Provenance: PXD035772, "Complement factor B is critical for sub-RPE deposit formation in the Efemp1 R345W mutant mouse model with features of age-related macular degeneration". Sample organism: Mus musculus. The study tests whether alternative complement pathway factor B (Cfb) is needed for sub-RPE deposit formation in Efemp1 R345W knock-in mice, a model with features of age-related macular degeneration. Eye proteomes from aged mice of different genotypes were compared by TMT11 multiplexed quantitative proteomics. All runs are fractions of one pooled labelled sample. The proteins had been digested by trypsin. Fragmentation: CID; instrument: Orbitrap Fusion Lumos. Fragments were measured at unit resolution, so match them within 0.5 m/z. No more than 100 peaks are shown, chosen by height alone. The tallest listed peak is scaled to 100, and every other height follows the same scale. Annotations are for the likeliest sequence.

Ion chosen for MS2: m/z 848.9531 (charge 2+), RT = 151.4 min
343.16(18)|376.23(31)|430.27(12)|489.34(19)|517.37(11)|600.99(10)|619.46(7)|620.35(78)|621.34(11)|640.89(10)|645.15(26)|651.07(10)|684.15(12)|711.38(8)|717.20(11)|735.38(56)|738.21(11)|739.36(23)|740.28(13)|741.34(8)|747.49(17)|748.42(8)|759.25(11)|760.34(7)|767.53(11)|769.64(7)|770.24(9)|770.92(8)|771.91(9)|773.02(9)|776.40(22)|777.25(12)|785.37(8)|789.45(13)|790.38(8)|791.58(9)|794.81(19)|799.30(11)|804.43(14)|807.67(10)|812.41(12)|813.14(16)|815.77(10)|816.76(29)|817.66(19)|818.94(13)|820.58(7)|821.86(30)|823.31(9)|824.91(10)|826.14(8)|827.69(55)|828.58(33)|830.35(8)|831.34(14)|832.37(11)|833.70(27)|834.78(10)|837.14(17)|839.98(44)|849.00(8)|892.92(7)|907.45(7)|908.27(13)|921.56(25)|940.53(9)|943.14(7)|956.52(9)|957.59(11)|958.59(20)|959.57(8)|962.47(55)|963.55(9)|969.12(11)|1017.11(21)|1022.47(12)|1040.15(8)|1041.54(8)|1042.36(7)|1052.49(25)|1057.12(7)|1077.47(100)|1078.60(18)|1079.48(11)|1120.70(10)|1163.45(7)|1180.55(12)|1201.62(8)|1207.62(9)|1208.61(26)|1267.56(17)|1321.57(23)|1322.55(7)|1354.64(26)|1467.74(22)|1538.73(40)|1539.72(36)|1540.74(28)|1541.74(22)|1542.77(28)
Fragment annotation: 1077.47 b8 | 620.35 y3 | 735.38 y4 | 962.47 b7 | 839.98 p-H2O^2+ | 376.23 y1 | 1208.61 b9 | 1354.64 y10 | 921.56 y6 | 1052.49 y7 | 1321.57 b10 | 776.40 b5 | 489.34 y2 | 343.16 b1 | 1078.60 b8 13C | 1267.56 y9 | 430.27 b2 | 777.25 b5 13C | 1180.55 y8 | 621.34 y3 13C | 517.37 b3 | 963.55 b7 13C | 830.35 b6-NH3 | 1322.55 b10 13C | 1163.45 y8-NH3
Candidate sequences:
#1 (tmt)-LSSQMADDMLK(tmt) - 0.99
Modifications: a TMT 6/10/11-plex tag on the N-terminus and a TMT 6/10/11-plex tag on K11; Chemical formula: C66[13C]8H127N15[15N]2O23S2; Theoretical neutral mass: 1695.8941 Da; Precursor error: -1.5 ppm; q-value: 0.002; Protein: 2-amino-3-ketobutyrate coenzyme A ligase, mitochondrial (Gcat, O88986); Position in protein: 355-365; Residues whose order the peaks leave open: A6-D7